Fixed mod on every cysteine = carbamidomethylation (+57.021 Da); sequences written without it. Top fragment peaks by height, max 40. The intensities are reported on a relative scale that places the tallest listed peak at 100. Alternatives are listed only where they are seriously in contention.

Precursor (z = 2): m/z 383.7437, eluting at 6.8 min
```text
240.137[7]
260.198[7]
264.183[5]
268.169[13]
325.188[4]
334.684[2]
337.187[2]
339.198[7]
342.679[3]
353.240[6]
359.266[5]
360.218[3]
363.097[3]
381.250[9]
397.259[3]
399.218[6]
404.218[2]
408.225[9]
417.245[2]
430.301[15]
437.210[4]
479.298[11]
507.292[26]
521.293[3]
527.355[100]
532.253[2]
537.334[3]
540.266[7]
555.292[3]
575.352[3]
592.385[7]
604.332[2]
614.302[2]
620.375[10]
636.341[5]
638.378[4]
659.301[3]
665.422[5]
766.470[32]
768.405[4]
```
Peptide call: E(-h2o)KPAVLK, fairly high, 90%
Theoretical neutral mass: 765.4749 Da; Intensity explained: 61%; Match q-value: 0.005; Source protein: Oxidation resistance protein 1 (Oxr1, Q4KMM3); Protein's organism: Mus musculus; Order not shown by the fragments: E1-K2
Matched peaks: 260.198 y2; 359.266 y3; 430.301 y4; 527.355 y5; 264.183 y5++; 240.137 b2; 337.187 b3; 408.225 b4; 507.292 b5; 620.375 b6; 479.298 a5; 592.385 a6; 381.250 internal-PAVL

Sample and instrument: This sample is of Mus musculus origin. Experimental condition: extract: BONCAT-labelled protein enrichment (DBCO beads). Digested with trypsin. Acquired on timsTOF Pro.